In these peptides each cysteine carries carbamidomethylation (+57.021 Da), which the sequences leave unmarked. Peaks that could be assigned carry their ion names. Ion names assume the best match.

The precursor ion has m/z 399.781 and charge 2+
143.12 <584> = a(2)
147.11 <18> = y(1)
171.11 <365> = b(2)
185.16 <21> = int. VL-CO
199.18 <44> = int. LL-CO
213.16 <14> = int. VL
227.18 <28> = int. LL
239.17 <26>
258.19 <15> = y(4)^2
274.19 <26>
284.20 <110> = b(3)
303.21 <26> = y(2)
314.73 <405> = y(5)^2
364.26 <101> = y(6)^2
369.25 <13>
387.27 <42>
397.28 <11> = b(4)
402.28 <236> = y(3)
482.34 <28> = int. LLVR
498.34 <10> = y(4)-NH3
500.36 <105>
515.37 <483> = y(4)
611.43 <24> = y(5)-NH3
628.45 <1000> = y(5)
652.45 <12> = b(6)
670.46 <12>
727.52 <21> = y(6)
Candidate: AVLLVRK - very high
Modifications: none; Calculated monoisotopic mass: 797.5487 Da; Bond coverage: 6 of 6; Residues the ladder does not order: none

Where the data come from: Sample conditions: run type: standard. Precursor fragmentation: HCD. Source: synthetic peptides.